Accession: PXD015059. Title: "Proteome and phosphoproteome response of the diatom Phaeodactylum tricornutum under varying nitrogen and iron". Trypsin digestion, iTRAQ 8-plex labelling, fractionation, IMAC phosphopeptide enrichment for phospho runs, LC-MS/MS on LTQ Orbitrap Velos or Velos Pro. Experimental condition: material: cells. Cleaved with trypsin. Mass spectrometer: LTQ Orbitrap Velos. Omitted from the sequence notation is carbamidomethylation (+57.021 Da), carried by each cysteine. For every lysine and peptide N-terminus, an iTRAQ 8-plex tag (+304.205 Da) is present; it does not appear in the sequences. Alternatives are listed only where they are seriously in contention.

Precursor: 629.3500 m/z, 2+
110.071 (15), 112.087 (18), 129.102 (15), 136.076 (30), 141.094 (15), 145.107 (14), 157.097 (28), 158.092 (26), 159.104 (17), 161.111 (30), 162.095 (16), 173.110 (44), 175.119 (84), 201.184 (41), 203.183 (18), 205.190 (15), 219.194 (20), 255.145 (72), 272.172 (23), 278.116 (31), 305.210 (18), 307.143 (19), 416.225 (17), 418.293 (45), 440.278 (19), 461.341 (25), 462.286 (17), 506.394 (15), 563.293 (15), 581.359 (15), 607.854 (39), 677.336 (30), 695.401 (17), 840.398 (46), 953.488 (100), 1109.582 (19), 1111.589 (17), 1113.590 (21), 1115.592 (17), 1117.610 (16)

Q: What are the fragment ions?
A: 175.119 -> y1, 272.172 -> y2, 416.225 -> y4, 563.293 -> y5, 677.336 -> y6, 840.398 -> y7, 418.293 -> b1, 581.359 -> b2, 695.401 -> b3, 158.092 -> y1-17, 255.145 -> y2-17, 112.087 -> immonium R-17, 136.076 -> immonium Y, 305.210 -> intact tag

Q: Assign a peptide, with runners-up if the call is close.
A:
* LYNFGSPR (firm, 99%)